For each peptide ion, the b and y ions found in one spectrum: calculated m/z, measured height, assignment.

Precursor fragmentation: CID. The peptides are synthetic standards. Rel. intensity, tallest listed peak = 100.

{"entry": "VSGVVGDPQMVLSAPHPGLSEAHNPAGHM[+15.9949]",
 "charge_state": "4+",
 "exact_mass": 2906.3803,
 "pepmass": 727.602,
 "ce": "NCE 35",
 "mzs": [216.089,244.129,260.447,284.126,303.112,321.637,327.140,343.198,356.151,360.134,390.166,393.845,425.685,431.171,442.266,445.203,490.206,490.890,499.287,523.241,528.224,533.722,575.930,590.264,613.625,614.314,618.775,642.266,646.648,667.301,690.328,711.367,733.014,735.831,756.048,765.365,779.325,784.357,787.903,794.062,803.707,819.876,822.714,826.413,836.430,839.426,850.092,850.362,863.392,888.760,907.767,914.785,919.934,969.468,970.466,979.405,1029.520,1034.988,1065.038,1066.437,1069.535,1099.017,1133.568,1147.544,1179.521,1182.619,1190.589,1205.057,1233.568,1236.543,1269.651,1274.634,1333.595,1340.688,1361.147,1371.674,1567.707],
 "intensities": [1,4,1,1,1,1,1,16,1,1,1,1,2,1,12,1,1,1,3,2,4,1,3,1,3,10,1,18,4,9,3,3,1,1,1,57,1,41,1,1,18,17,100,1,1,2,5,5,30,4,15,3,32,17,10,1,2,8,1,1,2,1,1,4,1,1,1,1,1,1,1,1,1,1,1,1,1],
 "ann": ["y4^2","b3","y7^3","y8^3","y2","y6^2","y9^3","b4","y10^3","y3","y7^2","y11^3","y8^2","y4","b5","y13^3","y9^2","y14^3","b6","y15^3","y5","y10^2","y17^3","y11^2","y18^3","b7","y12^2","y6","y19^3","y13^2","y20^3","b8","y21^3","y14^2","b23^3","y22^3","y7","y15^2","b16^2","b24^3","y23^3","y16^2","y24^3","b25^3","b17^2","b9","b26^3","y8","y17^2","y26^3","y27^3","b28^3","y18^2","y19^2","b10","y9","b21^2","y20^2","b22^2","y10","b11","y21^2","b23^2","y22^2","y11","b12","b24^2","y23^2","y24^2","y12","b13","b26^2","y13","b14","y27^2","b28^2","y15"]}

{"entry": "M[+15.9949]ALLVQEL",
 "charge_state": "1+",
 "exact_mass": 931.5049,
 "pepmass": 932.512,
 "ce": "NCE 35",
 "mzs": [261.145,332.164,389.203,445.248,488.271,544.316,601.356,672.375,714.440,785.477,801.417],
 "intensities": [1,18,8,23,8,62,12,34,13,1,100],
 "ann": ["y2","b3","y3","b4","y4","b5","y5","b6","y6","y7","b7"]}

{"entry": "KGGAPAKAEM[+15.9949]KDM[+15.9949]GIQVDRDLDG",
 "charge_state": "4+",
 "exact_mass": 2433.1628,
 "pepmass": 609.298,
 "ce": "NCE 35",
 "mzs": [186.124,191.066,204.127,206.121,227.806,243.145,270.820,288.143,304.150,305.687,314.182,319.832,341.206,395.190,405.727,411.235,419.177,449.885,459.220,468.892,479.245,482.272,506.587,542.248,543.292,544.273,549.273,575.278,582.296,585.263,600.806,620.638,651.640,672.672,674.323,675.304,675.319,681.404,690.305,702.834,711.014,731.349,739.351,748.709,750.356,759.376,769.363,787.051,789.374,810.447,812.869,823.405,877.390,912.909,917.432,930.453,957.482,976.956,1008.504,1012.475,1030.516,1061.001,1087.538,1125.031,1234.573,1347.640,1349.600],
 "intensities": [1,2,1,1,2,1,1,1,1,1,2,1,2,3,3,1,2,9,3,2,17,5,19,2,9,6,11,16,9,15,32,3,5,3,3,2,2,4,19,3,7,1,4,25,10,14,100,10,29,4,8,4,4,6,36,1,1,1,1,1,1,1,1,1,1,1,1],
 "ann": ["b2","y2","b7^3","b5^2","b8^3","b3","b9^3","y5^2","y3","b7^2","b4","b10^3","b8^2","y7^2","b9^2","b5","y4","b13^3","y8^2","b14^3","b10^2","b6","b15^3","y14^3","b11^2","y10^2","b16^3","y5","b17^3","y15^3","b12^2","b18^3","y17^3","b19^3","b13^2","y12^2","y18^3","b8","y6","b14^2","b20^3","y20^3","y13^2","b21^3","y21^3","b15^2","y22^3","b22^3","y7","b9","y14^2","b16^2","y15^2","y16^2","y8","b18^2","b10","y17^2","b19^2","y18^2","y9","y19^2","y10","y21^2","y11","b13","y12"]}

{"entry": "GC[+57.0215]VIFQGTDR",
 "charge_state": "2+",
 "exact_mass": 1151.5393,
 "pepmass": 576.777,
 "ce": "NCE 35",
 "mzs": [175.119,218.059,288.640,290.146,317.128,362.175,391.194,418.717,430.212,448.215,468.251,548.266,705.339,723.342,762.360,836.426,863.408,935.495,978.435],
 "intensities": [3,20,1,6,48,1,6,1,38,49,7,5,29,100,4,84,5,31,4],
 "ann": ["y1","b2","y5^2","y2","b3","y6^2","y3","y7^2","b4","y4","y8^2","y9^2","b6","y6","b7","y7","b8","y8","b9"]}

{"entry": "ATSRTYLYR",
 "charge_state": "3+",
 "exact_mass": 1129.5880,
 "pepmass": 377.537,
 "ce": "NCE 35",
 "mzs": [173.092,175.119,208.616,226.137,259.140,260.124,307.668,338.182,340.672,358.192,397.214,416.225,436.243,451.266,478.745,479.759,517.273,530.283,614.330,680.336,715.377,793.420],
 "intensities": [9,38,1,1,2,1,1,7,8,1,3,1,2,10,1,100,1,20,1,1,1,1],
 "ann": ["b2","y1","b4^2","y3^2","b5^2","b3","y4^2","y2","b6^2","y5^2","b7^2","b4","y6^2","y3","b8^2","y7^2","b5","y8^2","y4","b6","y5","b7"]}

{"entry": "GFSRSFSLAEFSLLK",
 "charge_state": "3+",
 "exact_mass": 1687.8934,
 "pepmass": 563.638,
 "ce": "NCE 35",
 "mzs": [187.144,205.097,260.197,292.129,304.194,341.669,368.716,373.281,385.185,404.234,441.727,448.230,460.313,460.776,477.246,504.292,535.262,541.767,577.826,607.381,615.301,621.342,658.817,682.331,699.393,715.359,736.424,742.909,769.363,771.901,807.461,882.447,920.545,953.484,1007.577,1082.526,1229.595,1316.627,1429.711],
 "intensities": [1,2,10,1,2,6,4,6,5,32,40,3,40,40,41,9,2,34,1,71,16,1,7,9,3,16,100,37,14,19,74,26,7,7,5,1,1,1,1],
 "ann": ["y3^2","b2","y2","b3","y5^2","b6^2","y6^2","y3","b7^2","y7^2","b8^2","b4","y4","y8^2","b9^2","y9^2","b5","b10^2","y10^2","y5","b11^2","y11^2","b12^2","b6","y12^2","b13^2","y6","y13^2","b7","b14^2","y7","b8","y8","b9","y9","b10","b11","b12","b13"]}

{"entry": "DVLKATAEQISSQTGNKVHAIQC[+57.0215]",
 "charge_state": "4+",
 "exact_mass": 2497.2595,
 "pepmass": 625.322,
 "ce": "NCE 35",
 "mzs": [179.048,215.103,264.163,307.107,328.187,350.205,364.181,414.727,419.212,420.191,428.229,448.223,456.282,477.233,485.250,491.228,513.761,514.928,527.319,535.298,557.614,564.285,578.814,591.311,600.628,628.287,628.314,628.366,671.830,681.669,686.359,693.699,699.404,715.346,724.367,727.356,765.394,771.888,795.085,822.415,828.446,835.918,855.451,886.463,900.439,935.957,935.997,956.505,969.493,986.481,1004.527,1026.515,1069.589,1096.587,1127.563,1142.589,1156.621,1160.616,1243.653,1255.621,1342.653,1371.711,1472.759],
 "intensities": [6,6,1,5,3,1,1,7,1,2,1,1,3,1,3,4,5,4,5,27,10,6,8,8,4,2,2,2,14,6,4,7,9,100,13,5,7,51,4,8,16,9,4,3,1,1,1,31,1,1,1,1,2,1,1,1,1,1,1,1,1,1,1],
 "ann": ["y1","b2","b5^2","y2","b3","b7^2","y6^2","b8^2","y11^3","y3","y7^2","y12^3","b4","y13^3","y8^2","y4","y9^2","y14^3","b5","b10^2","y15^3","y10^2","b11^2","b17^3","y16^3","y5","y11^2","b6","y12^2","y19^3","b13^2","b20^3","b7","y13^2","y20^3","y6","b15^2","y14^2","y22^3","b16^2","b8","y15^2","y7","b17^2","y16^2","y17^2","b18^2","b9","y8","y18^2","b19^2","y9","b10","b21^2","y10","y21^2","b11","b22^2","b12","y11","y12","b13","b14"]}

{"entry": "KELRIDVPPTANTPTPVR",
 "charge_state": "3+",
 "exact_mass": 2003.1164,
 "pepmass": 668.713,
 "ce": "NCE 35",
 "mzs": [258.145,264.169,274.187,285.174,335.698,371.229,371.240,378.224,392.719,427.758,428.238,472.288,476.285,524.811,527.288,527.330,569.341,575.335,575.814,610.854,625.349,640.414,718.399,739.404,755.441,784.431,817.449,817.455,854.509,855.468,915.510,938.518,951.562,956.516,1048.615,1053.569,1149.663,1150.621,1220.700,1249.690,1334.743,1364.717,1435.790],
 "intensities": [2,1,1,3,3,5,5,10,5,16,16,11,42,15,10,10,77,9,100,64,34,21,74,2,33,23,7,7,88,40,18,92,4,5,6,18,2,7,4,2,1,1,1],
 "ann": ["b2","b4^2","y2","y5^2","y6^2","b3","y3","b6^2","y7^2","b7^2","y8^2","y4","b8^2","b9^2","y10^2","b4","y5","b10^2","y11^2","b11^2","y12^2","b5","b13^2","y14^2","b6","y7","b15^2","y15^2","b7","y8","b17^2","y17^2","b8","y9","b9","y10","b10","y11","b11","y12","b12","y13","b13"]}

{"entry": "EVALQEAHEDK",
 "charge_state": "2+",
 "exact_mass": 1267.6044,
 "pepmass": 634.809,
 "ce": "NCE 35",
 "mzs": [229.118,262.140,300.143,300.155,391.182,413.239,428.693,485.235,504.243,520.754,528.241,541.298,561.757,570.288,599.278,670.341,728.321,741.378,856.380,878.437,969.464,1007.479,1040.501,1122.506,1139.569],
 "intensities": [6,15,13,13,13,5,6,24,1,100,33,4,1,13,38,4,66,6,75,16,36,22,49,16,1],
 "ann": ["b2","y2","y5^2","b3","y3","b4","y7^2","y8^2","b9^2","y9^2","y4","b5","b10^2","y10^2","y5","b6","y6","b7","y7","b8","y8","b9","y9","b10","y10"]}

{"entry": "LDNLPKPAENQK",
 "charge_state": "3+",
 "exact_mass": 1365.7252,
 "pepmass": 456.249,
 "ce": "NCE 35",
 "mzs": [138.089,147.113,195.111,229.118,275.171,341.200,343.677,389.214,389.727,407.725,425.245,456.245,456.251,512.793,518.257,546.788,553.298,589.294,610.817,627.328,681.393,686.347,778.446,814.442,911.495,978.525,1092.568],
 "intensities": [1,1,1,19,1,3,38,27,27,15,2,1,1,27,4,1,2,4,1,100,2,57,1,2,2,1,1],
 "ann": ["y2^2","y1","y3^2","b2","y2","b6^2","y6^2","y3","b7^2","y7^2","b8^2","b4","y8^2","y9^2","y4","b10^2","b5","y5","b11^2","y11^2","b6","y6","b7","y7","y8","b9","b10"]}

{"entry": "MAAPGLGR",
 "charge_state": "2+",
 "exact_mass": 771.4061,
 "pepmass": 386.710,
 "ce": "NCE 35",
 "mzs": [175.119,203.085,232.140,250.153,274.122,285.672,321.190,345.224,371.175,402.246,428.196,499.299,541.280,570.336,598.302,641.373],
 "intensities": [17,32,2,12,67,31,1,1,2,5,1,100,2,56,1,19],
 "ann": ["y1","b2","y2","y5^2","b3","y6^2","y7^2","y3","b4","y4","b5","y5","b6","y6","b7","y7"]}